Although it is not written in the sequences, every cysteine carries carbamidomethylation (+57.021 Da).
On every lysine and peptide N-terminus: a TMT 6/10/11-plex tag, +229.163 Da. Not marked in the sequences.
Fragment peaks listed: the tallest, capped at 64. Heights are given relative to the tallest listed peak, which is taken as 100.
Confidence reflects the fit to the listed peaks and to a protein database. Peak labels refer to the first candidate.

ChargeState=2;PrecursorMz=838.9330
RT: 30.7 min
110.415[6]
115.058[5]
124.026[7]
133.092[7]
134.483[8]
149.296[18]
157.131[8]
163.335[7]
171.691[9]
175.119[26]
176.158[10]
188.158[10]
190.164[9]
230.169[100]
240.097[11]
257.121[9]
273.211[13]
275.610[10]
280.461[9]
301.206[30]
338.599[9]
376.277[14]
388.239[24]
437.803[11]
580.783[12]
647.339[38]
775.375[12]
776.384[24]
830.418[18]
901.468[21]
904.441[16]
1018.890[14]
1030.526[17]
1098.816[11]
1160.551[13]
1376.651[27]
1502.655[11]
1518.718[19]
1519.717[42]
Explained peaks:
y(1)+: 175.119
intact tag: 230.169
a(1)+: 273.211
b(1)+: 301.206
b(2)+: 388.239
b(4)+: 647.339
b(5)+: 776.384
p-NH3++: 830.418
y(8)+: 901.468
b(6)+: 904.441
y(9)+: 1030.526
b(8)+: 1160.551
y(12)+: 1376.651
ID: ASMQQ[+0.9840]QQQLASAR 0.98
PTMs: deamidation on Q5
Calculated monoisotopic mass: 1675.8515 Da
Intensity explained: 55%
Backbone bonds with an ion: 7 of 12

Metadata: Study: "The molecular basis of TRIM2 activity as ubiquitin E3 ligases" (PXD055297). Organisms in this study: Homo sapiens and Mus musculus. The sample: method: TMT isobaric labelling, high pH reversed-phase fractionation, nanoLC-MS/MS DDA; fraction: fraction 7. enzyme=trypsin. Fragmentation method: HCD.